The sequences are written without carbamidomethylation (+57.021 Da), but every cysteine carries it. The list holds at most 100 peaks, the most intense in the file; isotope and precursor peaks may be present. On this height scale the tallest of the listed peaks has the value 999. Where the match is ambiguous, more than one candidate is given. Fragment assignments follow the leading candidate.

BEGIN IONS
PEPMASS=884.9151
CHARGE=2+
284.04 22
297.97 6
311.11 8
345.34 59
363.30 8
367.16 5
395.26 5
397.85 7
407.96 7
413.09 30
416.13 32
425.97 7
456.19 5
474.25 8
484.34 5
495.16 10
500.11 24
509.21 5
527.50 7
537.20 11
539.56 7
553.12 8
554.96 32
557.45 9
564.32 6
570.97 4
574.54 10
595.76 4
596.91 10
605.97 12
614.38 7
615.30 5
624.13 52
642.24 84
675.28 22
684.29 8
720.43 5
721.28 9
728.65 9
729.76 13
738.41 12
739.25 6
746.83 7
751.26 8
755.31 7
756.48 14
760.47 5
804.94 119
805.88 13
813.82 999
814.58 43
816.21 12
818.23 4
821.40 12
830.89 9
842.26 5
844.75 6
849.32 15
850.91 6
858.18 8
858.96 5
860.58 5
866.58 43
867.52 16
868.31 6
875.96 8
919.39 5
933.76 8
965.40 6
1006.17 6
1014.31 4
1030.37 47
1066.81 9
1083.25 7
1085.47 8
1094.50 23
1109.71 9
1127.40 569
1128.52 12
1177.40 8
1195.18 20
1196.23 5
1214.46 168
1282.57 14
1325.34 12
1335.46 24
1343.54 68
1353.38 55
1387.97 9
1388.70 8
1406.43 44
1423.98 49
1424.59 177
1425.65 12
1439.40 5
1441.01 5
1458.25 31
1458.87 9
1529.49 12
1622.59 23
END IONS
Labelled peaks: 345.34 is y3, 416.13 is y4, 675.28 is y7, 1030.37 is y10, 1127.40 is y11, 1214.46 is y12, 1343.54 is y13, 813.82 is y16(2+), 642.24 is b7, 1094.50 is b11, 1195.18 is b12, 1353.38 is b14, 1424.59 is b15, 1622.59 is b17, 804.94 is y16-H2O(2+), 624.13 is b7-H2O, 1335.46 is b14-H2O, 1406.43 is b15-H2O, 1128.52 is y11 isotope, 1196.23 is b12 isotope, 1425.65 is b15 isotope
Top hit: AAPADESPPEETSAAPTK
Confidence: high
PTMs: none
Elemental formula: C74H117N19O31
Calculated monoisotopic mass: 1767.8163 Da
Error: -0.4 ppm
Share of listed intensity explained: 76%
Cleavages seen: 10 of 17
Precursor neutral mass: 1767.816 Da

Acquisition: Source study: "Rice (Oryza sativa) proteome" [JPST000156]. The analysed material came from Oryza sativa. Sample details: material: undifferentiated cultured cells; extract: tryptic digest; fraction: SCX fraction 1. Protease used: trypsin. Acquired on LTQ Orbitrap. Expect fragment mass errors of up to 0.5 m/z.